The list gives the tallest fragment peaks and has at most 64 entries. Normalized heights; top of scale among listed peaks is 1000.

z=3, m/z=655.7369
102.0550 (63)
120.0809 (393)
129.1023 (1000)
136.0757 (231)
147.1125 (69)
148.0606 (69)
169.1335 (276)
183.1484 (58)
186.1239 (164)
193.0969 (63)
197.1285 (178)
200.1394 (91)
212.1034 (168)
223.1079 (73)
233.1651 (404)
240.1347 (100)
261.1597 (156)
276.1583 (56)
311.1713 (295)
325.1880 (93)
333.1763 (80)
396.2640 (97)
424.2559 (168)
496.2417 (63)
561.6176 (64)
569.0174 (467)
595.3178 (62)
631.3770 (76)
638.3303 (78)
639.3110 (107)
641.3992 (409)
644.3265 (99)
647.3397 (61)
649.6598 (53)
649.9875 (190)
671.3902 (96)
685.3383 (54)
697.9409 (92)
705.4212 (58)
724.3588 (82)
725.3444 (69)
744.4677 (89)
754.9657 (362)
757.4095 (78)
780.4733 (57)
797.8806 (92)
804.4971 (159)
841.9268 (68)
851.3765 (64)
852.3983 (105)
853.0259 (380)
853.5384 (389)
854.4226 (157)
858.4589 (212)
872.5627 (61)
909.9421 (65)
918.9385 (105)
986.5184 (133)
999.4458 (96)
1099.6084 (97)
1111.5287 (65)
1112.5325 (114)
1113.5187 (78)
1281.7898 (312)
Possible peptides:
1. IFPVNLPALQKIEINKK (prob. 99%)
PTMs: none
Error: +3.4 ppm
Bonds covered: 9 of 16
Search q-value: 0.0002
Taxon: Cellulophaga lytica
Residues whose order the peaks leave open: I1-F2, P7-Q10, E13-K16
Peak annotations: 147.1125 -> y1; 631.3770 -> y5; 744.4677 -> y6; 872.5627 -> y7; 1281.7898 -> y11; 641.3992 -> y11 2+; 697.9409 -> y12 2+; 754.9657 -> y13 2+; 804.4971 -> y14 2+; 853.0259 -> y15 2+; 569.0174 -> y15 3+; 261.1597 -> b2; 129.1023 -> y1-H2O; 780.4733 -> b14-NH3 2+; 233.1651 -> a2; 311.1713 -> int(PVN); 325.1880 -> int(NLP); 424.2559 -> int(PVNL); 102.0550 -> immonium E; 120.0809 -> immonium F

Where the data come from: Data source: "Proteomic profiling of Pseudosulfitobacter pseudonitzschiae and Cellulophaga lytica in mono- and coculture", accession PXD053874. Organisms in this study: Cellulophaga lytica and Pseudosulfitobacter pseudonitzschiae. Sample details: material: cells from agar colonies; medium: RMAR agar (1.2% agar). For digestion, trypsin was used. Measured on Orbitrap Exploris 480 (HCD).